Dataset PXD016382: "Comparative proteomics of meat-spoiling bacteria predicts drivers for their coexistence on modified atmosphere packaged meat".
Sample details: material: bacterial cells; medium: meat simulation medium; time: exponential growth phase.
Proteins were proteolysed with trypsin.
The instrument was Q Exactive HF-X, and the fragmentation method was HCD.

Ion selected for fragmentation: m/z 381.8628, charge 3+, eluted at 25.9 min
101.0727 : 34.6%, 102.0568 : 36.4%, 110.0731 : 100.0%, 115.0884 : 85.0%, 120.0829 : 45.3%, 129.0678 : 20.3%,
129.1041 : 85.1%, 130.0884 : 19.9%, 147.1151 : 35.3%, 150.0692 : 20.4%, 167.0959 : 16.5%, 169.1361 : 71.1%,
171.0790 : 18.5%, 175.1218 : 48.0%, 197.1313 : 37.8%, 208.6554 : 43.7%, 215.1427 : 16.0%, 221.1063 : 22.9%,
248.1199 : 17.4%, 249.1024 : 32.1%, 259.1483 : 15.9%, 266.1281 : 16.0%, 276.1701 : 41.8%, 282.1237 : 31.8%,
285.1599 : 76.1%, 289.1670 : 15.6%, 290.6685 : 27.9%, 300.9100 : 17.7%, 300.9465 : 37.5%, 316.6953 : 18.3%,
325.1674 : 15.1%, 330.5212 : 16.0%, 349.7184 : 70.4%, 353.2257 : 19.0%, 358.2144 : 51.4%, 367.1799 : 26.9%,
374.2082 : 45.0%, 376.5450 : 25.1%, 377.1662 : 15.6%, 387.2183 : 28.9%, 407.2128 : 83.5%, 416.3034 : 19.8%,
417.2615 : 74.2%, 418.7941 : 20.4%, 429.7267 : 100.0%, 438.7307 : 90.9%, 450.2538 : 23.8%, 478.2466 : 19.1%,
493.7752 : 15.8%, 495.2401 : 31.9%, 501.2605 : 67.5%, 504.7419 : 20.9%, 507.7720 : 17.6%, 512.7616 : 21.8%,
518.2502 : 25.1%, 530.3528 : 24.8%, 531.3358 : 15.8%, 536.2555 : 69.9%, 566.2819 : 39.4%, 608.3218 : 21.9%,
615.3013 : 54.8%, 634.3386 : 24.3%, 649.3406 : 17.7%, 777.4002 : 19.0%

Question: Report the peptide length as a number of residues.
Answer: Residues: 9.

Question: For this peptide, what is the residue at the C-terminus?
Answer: Arginine, R.

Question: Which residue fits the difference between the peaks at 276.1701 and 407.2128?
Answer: Between the peaks lies a gap of 131.0427, matching methionine (M), for which the residue mass is 131.0405.

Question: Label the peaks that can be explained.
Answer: 110.0731 (imm. H); 407.2128 (y(3)+); 536.2555 (y(4)+); 175.1218 (y(1)+); 276.1701 (y(2)+); 102.0568 (imm. E); 101.0727 (imm. Q); 495.2401 (b(4)+); 367.1799 (b(3)+); 518.2502 (y(4)-H2O+); 608.3218 (b(5)+); 512.7616 (y(8)-H2O++); 777.4002 (y(6)+); 649.3406 (y(5)+); 248.1199 (b(4)++)

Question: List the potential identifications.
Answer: TQHQIEMTR - 99%

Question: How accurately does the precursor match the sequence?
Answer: The m/z should be 381.8574 in theory, so the error is +14.3 ppm.

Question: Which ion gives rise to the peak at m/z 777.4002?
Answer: Assignment for m/z 777.4002: y(6)+, i.e. the last 6 residues (QIEMTR), charge 1+.

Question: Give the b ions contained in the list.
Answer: b3, b4 and b5.